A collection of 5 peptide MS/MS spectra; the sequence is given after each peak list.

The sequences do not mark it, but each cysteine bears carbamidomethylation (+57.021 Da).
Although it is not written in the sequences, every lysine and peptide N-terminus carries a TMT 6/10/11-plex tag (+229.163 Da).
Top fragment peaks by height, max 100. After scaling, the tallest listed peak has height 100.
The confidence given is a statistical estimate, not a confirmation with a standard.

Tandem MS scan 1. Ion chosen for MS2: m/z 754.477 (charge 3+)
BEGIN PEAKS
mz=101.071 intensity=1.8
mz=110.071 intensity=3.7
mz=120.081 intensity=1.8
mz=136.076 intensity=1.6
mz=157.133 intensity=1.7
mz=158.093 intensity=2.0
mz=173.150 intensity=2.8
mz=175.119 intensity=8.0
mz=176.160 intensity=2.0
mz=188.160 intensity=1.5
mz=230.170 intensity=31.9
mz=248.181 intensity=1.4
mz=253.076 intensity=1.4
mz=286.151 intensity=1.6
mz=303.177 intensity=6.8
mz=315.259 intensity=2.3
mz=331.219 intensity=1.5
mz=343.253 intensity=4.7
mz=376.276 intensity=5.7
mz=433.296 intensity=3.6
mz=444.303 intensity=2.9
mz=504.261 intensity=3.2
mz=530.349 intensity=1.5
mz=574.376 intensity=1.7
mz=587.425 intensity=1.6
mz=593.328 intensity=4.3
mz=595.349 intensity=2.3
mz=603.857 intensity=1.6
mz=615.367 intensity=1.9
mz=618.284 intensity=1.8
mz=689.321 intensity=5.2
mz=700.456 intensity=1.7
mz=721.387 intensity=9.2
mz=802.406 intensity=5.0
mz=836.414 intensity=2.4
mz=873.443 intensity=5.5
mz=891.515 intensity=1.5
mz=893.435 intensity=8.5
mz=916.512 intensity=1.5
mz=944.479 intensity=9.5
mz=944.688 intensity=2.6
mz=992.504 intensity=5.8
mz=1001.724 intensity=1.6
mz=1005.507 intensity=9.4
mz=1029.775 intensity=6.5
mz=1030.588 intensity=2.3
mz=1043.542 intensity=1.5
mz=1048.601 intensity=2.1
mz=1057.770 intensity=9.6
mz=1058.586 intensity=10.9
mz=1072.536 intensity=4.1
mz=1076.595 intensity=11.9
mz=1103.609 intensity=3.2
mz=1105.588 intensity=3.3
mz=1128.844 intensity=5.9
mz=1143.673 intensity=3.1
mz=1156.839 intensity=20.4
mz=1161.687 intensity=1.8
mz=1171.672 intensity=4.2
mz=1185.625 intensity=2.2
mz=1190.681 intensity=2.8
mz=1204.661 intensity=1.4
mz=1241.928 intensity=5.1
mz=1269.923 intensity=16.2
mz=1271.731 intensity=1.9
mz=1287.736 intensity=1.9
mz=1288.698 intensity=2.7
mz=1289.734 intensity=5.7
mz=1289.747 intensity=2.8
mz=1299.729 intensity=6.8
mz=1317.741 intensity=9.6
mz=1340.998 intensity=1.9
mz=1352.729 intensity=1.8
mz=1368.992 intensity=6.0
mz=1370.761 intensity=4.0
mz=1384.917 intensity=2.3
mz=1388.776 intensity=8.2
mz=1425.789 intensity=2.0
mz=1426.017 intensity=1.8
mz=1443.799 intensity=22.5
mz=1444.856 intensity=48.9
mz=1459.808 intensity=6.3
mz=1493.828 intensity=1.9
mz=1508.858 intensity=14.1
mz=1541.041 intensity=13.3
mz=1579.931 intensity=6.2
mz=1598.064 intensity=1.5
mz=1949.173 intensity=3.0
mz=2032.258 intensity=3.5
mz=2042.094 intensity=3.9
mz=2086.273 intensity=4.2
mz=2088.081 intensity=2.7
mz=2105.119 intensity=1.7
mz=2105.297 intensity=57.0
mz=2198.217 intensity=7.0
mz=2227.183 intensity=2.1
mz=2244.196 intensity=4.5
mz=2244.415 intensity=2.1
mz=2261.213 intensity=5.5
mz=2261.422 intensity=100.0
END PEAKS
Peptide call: KKLVIVGDGACGK
Reliability: confident, 99%
Modifications: only the fixed ones
Explained peaks:
- 230.170: intact tag
- 376.276: y1
- 433.296: y2
- 587.425: b1
- 593.328: y3
- 721.387: y5
- 836.414: y6
- 893.435: y7
- 944.688: b2
- 992.504: y8
- 1029.775: a3
- 1057.770: b3
- 1105.588: y9
- 1128.844: a4
- 1156.839: b4
- 1204.661: y10
- 1241.928: a5
- 1269.923: b5
- 1299.729: y11-H2O
- 1317.741: y11
- 1340.998: a6
- 1368.992: b6
- 1426.017: b7
- 1541.041: b8
- 1598.064: b9
- 2261.422: precursor

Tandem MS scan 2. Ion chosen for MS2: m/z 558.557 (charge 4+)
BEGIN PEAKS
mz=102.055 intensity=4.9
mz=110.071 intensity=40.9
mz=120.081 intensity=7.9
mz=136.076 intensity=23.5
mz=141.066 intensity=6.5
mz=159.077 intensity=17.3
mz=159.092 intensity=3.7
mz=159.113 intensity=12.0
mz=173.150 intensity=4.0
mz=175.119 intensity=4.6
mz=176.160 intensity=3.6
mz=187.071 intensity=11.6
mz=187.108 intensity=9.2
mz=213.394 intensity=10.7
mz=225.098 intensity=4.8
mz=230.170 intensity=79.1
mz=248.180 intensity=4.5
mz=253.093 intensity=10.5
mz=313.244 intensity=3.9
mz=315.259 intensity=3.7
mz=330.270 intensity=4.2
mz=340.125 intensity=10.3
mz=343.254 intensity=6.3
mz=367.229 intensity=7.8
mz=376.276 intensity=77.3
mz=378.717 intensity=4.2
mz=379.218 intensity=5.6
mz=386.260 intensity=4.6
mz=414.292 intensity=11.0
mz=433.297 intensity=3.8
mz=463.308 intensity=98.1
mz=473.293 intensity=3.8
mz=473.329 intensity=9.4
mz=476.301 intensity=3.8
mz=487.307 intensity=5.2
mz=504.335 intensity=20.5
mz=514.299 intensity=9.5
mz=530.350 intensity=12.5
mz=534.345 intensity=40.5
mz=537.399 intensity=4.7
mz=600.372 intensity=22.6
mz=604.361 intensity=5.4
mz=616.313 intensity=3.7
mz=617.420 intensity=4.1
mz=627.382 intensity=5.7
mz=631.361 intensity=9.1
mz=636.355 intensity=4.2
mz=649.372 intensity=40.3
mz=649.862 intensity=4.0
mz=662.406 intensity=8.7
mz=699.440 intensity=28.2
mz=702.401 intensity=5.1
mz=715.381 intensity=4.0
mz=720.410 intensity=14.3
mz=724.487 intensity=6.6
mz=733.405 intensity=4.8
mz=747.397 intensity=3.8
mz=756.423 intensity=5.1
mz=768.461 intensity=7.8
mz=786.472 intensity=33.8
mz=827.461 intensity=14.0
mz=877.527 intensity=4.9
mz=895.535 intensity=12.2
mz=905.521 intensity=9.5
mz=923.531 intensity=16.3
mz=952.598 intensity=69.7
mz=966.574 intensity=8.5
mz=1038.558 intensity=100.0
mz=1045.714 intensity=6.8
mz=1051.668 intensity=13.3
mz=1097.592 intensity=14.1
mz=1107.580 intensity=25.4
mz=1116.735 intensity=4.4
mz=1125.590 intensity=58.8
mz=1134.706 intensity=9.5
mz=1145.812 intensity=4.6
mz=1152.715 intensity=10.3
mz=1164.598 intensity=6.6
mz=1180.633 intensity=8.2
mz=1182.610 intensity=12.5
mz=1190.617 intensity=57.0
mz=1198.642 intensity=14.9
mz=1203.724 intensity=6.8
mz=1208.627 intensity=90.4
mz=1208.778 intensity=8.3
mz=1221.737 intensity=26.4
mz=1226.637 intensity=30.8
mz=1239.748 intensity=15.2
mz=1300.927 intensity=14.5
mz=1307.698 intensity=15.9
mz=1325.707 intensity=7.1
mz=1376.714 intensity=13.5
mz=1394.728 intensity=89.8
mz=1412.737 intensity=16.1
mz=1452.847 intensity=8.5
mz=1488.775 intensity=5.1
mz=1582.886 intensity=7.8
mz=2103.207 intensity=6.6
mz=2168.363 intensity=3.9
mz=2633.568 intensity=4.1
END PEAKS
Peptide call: LAWVSHDSTVSVADASK
Reliability: confident, 99%
Modifications: only the fixed ones
Explained peaks:
- 110.071: H immonium
- 141.066: AS-H2O internal
- 159.077: AS internal
- 159.092: W immonium
- 159.113: VS-CO internal
- 187.071: AD internal
- 187.108: VS internal
- 225.098: SH internal
- 230.170: intact tag
- 253.093: HD internal
- 315.259: a1
- 340.125: SHD internal
- 343.254: b1
- 376.276: y1
- 414.292: b2
- 463.308: y2
- 534.345: y3
- 600.372: b3
- 631.361: y4-H2O
- 649.372: y4
- 699.440: b4
- 702.401: y5-H2O
- 720.410: y5
- 747.397: b12-H2O++
- 768.461: b5-H2O
- 786.472: b5
- 895.535: a6
- 905.521: b6-H2O
- 923.531: b6
- 1038.558: b7
- 1097.592: a8
- 1107.580: b8-H2O
- 1125.590: b8
- 1198.642: a9
- 1208.627: b9-H2O
- 1226.637: b9
- 1307.698: b10-H2O
- 1325.707: b10
- 1394.728: b11-H2O
- 1412.737: b11

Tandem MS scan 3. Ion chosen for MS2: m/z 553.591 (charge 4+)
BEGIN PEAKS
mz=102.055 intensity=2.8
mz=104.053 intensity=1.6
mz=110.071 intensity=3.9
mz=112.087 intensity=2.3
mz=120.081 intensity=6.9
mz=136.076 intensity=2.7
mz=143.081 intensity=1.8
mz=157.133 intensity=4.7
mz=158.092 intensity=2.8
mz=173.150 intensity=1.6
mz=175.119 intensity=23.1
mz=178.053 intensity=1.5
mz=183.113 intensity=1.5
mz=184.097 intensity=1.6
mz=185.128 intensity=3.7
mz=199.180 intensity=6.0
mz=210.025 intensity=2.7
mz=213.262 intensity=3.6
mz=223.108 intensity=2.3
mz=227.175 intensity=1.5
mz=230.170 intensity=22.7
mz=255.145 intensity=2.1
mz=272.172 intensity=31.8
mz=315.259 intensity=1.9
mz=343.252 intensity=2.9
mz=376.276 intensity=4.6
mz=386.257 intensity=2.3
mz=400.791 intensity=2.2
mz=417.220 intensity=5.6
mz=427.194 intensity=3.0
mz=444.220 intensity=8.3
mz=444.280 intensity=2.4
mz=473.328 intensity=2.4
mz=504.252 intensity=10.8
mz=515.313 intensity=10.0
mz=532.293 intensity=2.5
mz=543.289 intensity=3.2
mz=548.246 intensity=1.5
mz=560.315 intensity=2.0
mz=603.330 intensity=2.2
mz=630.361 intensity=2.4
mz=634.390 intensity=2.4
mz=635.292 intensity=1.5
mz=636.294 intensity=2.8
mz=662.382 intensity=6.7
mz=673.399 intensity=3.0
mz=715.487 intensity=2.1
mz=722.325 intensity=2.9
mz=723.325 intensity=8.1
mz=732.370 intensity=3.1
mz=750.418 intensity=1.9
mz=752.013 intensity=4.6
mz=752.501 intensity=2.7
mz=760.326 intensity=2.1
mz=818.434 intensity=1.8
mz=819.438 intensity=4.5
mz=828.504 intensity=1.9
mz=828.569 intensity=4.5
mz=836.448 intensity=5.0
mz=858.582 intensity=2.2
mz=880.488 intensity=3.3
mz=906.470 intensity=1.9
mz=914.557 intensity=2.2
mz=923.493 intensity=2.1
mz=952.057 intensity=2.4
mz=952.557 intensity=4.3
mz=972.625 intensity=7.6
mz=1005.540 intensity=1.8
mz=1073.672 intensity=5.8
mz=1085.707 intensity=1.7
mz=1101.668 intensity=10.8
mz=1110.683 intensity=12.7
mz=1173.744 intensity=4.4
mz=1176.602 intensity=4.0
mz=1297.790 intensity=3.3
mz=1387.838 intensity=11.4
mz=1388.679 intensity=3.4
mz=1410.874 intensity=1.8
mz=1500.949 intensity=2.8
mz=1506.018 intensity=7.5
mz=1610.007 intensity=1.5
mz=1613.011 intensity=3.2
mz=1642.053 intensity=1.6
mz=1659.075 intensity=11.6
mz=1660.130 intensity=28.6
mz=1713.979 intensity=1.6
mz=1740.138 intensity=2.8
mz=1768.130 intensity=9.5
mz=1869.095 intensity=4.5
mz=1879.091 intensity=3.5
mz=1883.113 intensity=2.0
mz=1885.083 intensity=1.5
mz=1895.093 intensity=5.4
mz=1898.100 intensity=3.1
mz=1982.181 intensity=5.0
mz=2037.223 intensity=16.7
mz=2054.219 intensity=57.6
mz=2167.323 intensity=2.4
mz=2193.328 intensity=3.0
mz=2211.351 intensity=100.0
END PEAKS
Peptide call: LGTKNEPVLKPGDR
Reliability: confident, 99%
Modifications: only the fixed ones
Explained peaks:
- 102.055: E immonium
- 112.087: R-NH3 immonium
- 158.092: y1-NH3
- 175.119: y1
- 230.170: intact tag
- 315.259: a1
- 343.252: b1
- 427.194: y4-NH3
- 444.220: y4
- 473.328: a3
- 858.582: b4
- 914.557: y6
- 972.625: b5
- 1073.672: a6
- 1101.668: b6
- 1110.683: y8
- 1297.790: b8
- 1410.874: b9
- 1740.138: a10
- 1768.130: b10
- 1869.095: y13
- 2037.223: b13
- 2211.351: precursor

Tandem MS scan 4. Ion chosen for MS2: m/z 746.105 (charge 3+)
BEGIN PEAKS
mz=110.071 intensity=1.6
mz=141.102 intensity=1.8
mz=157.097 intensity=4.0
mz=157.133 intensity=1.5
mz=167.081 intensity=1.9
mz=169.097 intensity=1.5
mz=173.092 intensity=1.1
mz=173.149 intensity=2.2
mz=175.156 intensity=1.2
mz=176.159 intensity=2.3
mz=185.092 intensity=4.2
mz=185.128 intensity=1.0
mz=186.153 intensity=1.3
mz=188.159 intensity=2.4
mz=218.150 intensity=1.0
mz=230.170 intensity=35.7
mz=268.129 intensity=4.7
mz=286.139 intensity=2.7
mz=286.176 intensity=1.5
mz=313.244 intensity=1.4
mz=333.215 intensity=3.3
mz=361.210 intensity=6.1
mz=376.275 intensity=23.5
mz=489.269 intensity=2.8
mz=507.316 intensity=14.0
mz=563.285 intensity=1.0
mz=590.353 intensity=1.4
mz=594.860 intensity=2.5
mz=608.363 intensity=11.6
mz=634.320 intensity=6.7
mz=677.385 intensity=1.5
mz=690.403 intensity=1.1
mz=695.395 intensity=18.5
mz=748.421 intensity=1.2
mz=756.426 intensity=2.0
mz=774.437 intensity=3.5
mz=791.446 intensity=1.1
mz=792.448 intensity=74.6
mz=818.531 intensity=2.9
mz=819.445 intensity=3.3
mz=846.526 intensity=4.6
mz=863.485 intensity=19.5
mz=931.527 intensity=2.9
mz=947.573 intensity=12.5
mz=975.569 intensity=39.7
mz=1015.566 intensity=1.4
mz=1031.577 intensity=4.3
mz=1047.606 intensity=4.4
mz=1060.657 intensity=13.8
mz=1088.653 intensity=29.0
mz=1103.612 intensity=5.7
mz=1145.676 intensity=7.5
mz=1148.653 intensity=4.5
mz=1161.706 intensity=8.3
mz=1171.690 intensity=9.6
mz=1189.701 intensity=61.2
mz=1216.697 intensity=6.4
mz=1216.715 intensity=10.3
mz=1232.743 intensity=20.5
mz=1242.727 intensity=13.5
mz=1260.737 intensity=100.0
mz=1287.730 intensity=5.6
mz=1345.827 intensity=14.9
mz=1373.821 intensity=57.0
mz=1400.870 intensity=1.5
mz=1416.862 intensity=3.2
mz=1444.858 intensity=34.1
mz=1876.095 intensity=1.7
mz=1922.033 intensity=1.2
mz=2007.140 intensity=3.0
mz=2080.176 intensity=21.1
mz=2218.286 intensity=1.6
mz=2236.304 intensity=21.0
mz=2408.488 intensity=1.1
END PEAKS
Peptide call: MQKEITALAPSTMK
Reliability: confident, 99%
Modifications: only the fixed ones
Explained peaks:
- 141.102: AP-CO internal
- 157.097: PS-CO internal
- 157.133: AL-CO internal
- 167.081: PS-H2O internal
- 169.097: AP internal
- 173.092: TA internal
- 185.092: PS internal
- 185.128: AL internal
- 230.170: intact tag
- 268.129: PST-H2O internal
- 286.139: PST internal
- 286.176: ITA internal
- 333.215: a1
- 361.210: b1
- 376.275: y1
- 489.269: b2
- 507.316: y2
- 590.353: y3-H2O
- 608.363: y3
- 677.385: y4-H2O
- 695.395: y4
- 774.437: y5-H2O
- 792.448: y5
- 818.531: a3
- 846.526: b3
- 863.485: y6
- 947.573: a4
- 975.569: b4
- 1047.606: y8
- 1060.657: a5
- 1088.653: b5
- 1148.653: y9
- 1161.706: a6
- 1171.690: b6-H2O
- 1189.701: b6
- 1232.743: a7
- 1242.727: b7-H2O
- 1260.737: b7
- 1345.827: a8
- 1373.821: b8
- 1416.862: a9
- 1444.858: b9
- 1876.095: y13
- 2236.304: precursor

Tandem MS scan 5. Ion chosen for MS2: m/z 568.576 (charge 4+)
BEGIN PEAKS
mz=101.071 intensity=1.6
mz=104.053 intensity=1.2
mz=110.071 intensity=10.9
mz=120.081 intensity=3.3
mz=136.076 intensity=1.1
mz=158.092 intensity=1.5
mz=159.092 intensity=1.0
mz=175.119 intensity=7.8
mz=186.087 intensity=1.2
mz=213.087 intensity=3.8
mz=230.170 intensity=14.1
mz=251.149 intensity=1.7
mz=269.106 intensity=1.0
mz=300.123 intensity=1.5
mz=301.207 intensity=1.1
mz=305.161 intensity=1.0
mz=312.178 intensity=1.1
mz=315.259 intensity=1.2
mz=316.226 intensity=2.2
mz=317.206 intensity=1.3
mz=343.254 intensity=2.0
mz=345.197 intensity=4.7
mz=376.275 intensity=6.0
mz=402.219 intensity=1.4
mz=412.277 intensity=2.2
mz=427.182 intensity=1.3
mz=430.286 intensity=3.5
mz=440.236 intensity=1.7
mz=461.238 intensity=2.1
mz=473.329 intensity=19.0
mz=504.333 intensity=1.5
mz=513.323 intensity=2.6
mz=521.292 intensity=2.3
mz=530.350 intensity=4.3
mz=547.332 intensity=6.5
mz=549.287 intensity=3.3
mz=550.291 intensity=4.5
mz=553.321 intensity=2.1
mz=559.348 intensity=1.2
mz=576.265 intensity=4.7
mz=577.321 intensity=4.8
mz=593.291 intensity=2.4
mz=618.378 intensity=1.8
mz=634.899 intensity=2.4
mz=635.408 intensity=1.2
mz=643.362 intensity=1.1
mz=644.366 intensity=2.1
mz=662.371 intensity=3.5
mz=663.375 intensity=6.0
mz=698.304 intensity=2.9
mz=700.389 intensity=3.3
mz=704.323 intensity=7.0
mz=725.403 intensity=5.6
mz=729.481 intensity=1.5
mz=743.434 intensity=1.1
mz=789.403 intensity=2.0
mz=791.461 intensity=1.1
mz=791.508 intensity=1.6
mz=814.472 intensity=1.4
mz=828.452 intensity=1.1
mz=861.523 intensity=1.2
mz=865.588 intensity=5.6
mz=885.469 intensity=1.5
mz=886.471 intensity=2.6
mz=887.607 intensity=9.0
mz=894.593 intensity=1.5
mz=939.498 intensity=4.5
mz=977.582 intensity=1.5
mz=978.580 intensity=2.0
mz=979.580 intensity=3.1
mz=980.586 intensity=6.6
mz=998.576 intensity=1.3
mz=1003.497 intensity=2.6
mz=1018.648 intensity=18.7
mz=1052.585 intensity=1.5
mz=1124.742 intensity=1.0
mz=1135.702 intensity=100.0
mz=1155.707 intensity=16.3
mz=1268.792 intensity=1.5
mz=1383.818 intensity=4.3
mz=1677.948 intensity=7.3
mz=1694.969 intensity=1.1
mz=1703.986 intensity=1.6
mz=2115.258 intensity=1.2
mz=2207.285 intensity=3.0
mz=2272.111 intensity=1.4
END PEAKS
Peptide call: ISM[Oxidation]PDVDLHMKGPK
Reliability: confident, 99%
Modifications: oxidation on M3
Explained peaks:
- 104.053: M immonium
- 110.071: H immonium
- 230.170: intact tag
- 315.259: a1
- 343.254: b1
- 376.275: y1
- 412.277: b2-H2O
- 427.182: PDVD internal
- 430.286: b2
- 473.329: y2
- 513.323: y3-NH3
- 530.350: y3
- 577.321: b3
- 634.899: y7++
- 725.403: b5-CH4SO
- 789.403: b5
- 887.607: y4
- 939.498: b13-H2O++
- 1003.497: b7
- 1018.648: y5
- 1052.585: b8-CH4SO
- 1155.707: y6
- 1268.792: y7
- 1383.818: y8
- 1677.948: y11-NH3
- 1694.969: y11

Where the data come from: Taxonomy: Homo sapiens. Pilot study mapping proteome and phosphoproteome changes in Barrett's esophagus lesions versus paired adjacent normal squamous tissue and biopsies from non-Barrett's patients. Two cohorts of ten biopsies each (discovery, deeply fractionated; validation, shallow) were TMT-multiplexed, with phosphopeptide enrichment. For digestion, trypsin was used. Spectra were acquired on Q Exactive HF-X. These are deconvoluted peaks, so an ion of higher charge, the precursor included, can appear at its 1+ m/z.